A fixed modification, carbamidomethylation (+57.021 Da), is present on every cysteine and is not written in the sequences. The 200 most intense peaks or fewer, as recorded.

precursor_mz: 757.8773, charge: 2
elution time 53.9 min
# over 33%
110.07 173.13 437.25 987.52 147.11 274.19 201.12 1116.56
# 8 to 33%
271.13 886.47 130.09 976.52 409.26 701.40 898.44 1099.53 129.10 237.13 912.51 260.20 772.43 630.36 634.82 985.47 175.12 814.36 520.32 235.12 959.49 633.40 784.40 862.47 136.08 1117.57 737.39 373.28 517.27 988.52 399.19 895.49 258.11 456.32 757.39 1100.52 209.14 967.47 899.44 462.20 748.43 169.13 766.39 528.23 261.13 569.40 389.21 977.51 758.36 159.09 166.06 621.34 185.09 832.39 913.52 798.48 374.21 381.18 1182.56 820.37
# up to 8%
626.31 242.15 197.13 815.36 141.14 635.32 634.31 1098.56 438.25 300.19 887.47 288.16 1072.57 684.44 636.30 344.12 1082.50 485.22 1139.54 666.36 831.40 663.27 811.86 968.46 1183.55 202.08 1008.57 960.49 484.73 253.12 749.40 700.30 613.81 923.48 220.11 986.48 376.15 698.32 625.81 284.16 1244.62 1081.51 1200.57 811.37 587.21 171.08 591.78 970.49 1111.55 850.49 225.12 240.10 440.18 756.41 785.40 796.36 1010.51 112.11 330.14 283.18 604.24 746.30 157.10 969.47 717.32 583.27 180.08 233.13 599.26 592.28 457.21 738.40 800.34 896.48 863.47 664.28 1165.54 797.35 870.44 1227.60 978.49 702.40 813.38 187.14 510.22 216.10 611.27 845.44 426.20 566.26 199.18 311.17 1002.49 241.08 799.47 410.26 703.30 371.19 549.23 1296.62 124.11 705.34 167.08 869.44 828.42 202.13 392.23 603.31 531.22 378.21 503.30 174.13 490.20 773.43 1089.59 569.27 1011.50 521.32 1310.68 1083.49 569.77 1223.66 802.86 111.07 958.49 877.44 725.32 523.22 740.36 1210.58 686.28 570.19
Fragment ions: 175.12: y1 | 253.12: b2-H2O | 271.13: b2 | 274.19: y2 | 371.19: a3 | 378.21: y7-NH3++ | 381.18: b3-H2O | 389.21: y3 | 399.19: b3 | 510.22: b4-H2O | 517.27: y4 | 528.23: b4 | 611.27: b5-H2O | 613.81: y11-H2O++ | 630.36: y5 | 701.40: y6 | 702.40: y6 iso1 | 772.43: y7 | 773.43: y7 iso1 | 796.36: b7-H2O | 814.36: b7 | 815.36: b7 iso1 | 869.44: y8-NH3 | 886.47: y8 | 887.47: y8 iso1 | 970.49: y9-NH3 | 987.52: y9 | 988.52: y9 iso1 | 1098.56: y10-H2O | 1099.53: y10-NH3 | 1116.56: y10 | 1117.57: y10 iso1 | 1227.60: y11-NH3 | 1244.62: y11
Putative peptide: [Formyl]-ELQETNAALQDVR
Confidence in the match: 80%
Precursor neutral mass: 1513.740 Da

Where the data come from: Organism(s): Homo sapiens. Sample details: material: intervertebral disc; clinical group: degenerative disc disease. Protein cleavage by trypsin. The fragmentation method was HCD, and the measurements were made on Q Exactive HF.